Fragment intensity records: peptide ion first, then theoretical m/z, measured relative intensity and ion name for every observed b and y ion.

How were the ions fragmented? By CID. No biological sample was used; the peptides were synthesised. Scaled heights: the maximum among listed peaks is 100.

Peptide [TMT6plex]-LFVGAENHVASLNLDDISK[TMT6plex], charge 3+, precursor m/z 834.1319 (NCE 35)
```text
(343.254,4%) (b1)
(376.276,12%) (y1)
(463.308,34%) (y2)
(490.323,5%) (b2)
(549.301,100%) (b8++)
(576.392,28%) (y3)
(589.391,11%) (b3)
(598.835,47%) (b9++)
(634.353,73%) (b10++)
(646.413,6%) (b4)
(677.869,27%) (b11++)
(691.419,31%) (y4)
(702.401,2%) (y11++)
(717.450,8%) (b5)
(734.411,7%) (b12++)
(770.930,4%) (y12++)
(791.433,58%) (b13++)
(806.446,43%) (y5)
(846.492,19%) (b6)
(847.975,22%) (b14++)
(905.488,34%) (b15++)
(919.530,26%) (y6)
(956.502,4%) (y16++)
(960.535,46%) (b7)
(963.002,57%) (b16++)
(1006.036,6%) (y17++)
(1019.544,44%) (b17++)
(1033.573,52%) (y7)
(1063.060,6%) (b18++)
(1079.571,5%) (y18++)
(1097.594,9%) (b8)
(1146.657,14%) (y8)
(1196.662,7%) (b9)
(1233.689,24%) (y9)
(1267.700,3%) (b10)
(1304.726,44%) (y10)
(1403.794,6%) (y11)
```

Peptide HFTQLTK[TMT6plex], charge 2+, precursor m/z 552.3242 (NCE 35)
```text
(257.624,17%) (b4++)
(285.135,65%) (b2)
(314.166,2%) (b5++)
(359.737,6%) (y4++)
(364.690,19%) (b6++)
(376.276,37%) (y1)
(386.182,10%) (b3)
(410.260,2%) (y5++)
(477.323,46%) (y2)
(483.795,8%) (y6++)
(514.241,17%) (b4)
(590.407,23%) (y3)
(627.325,25%) (b5)
(718.466,25%) (y4)
(728.373,8%) (b6)
(819.514,100%) (y5)
(966.582,10%) (y6)
```

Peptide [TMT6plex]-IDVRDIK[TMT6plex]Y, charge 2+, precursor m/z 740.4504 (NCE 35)
```text
(343.254,8%) (b1)
(414.742,3%) (b5++)
(458.281,65%) (b2)
(462.279,5%) (y5++)
(471.285,2%) (b6++)
(511.813,100%) (y6++)
(539.339,11%) (y2)
(557.350,6%) (b3)
(569.327,16%) (y7++)
(649.913,82%) (b7++)
(652.423,56%) (y3)
(713.451,18%) (b4)
(767.450,15%) (y4)
(828.478,44%) (b5)
(923.551,4%) (y5)
(941.562,5%) (b6)
(1022.620,55%) (y6)
(1137.646,10%) (y7)
```

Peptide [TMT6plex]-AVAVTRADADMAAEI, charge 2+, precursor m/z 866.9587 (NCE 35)
```text
(301.207,4%) (b1)
(400.276,5%) (b2)
(471.313,7%) (b3)
(507.301,16%) (b8++)
(534.259,2%) (y5)
(542.819,2%) (b9++)
(570.381,5%) (b4)
(582.272,1%) (y11++)
(600.333,48%) (b10++)
(649.286,1%) (y6)
(665.853,8%) (b11++)
(671.429,2%) (b5)
(701.372,26%) (b12++)
(720.323,1%) (y7)
(736.890,27%) (b13++)
(801.411,100%) (b14++)
(827.530,2%) (b6)
(835.350,14%) (y8)
(898.567,1%) (b7)
(1013.594,5%) (b8)
(1084.631,2%) (b9)
(1163.536,3%) (y11)
(1199.658,3%) (b10)
(1262.604,1%) (y12)
(1330.699,2%) (b11)
(1333.642,5%) (y13)
(1401.736,3%) (b12)
(1432.710,5%) (y14)
(1472.773,3%) (b13)
```

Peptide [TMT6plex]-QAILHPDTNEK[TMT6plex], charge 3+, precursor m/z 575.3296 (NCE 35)
```text
(358.229,2%) (b1)
(376.276,11%) (y1)
(396.750,13%) (b5++)
(429.266,3%) (b2)
(445.276,2%) (b6++)
(466.748,63%) (y6++)
(502.790,17%) (b7++)
(505.318,7%) (y2)
(535.277,6%) (y7++)
(542.350,14%) (b3)
(553.314,100%) (b8++)
(591.819,2%) (y8++)
(610.335,2%) (b9++)
(619.361,8%) (y3)
(655.434,25%) (b4)
(674.857,3%) (b10++)
(720.409,10%) (y4)
(792.493,32%) (b5)
(835.436,5%) (y5)
(932.489,15%) (y6)
```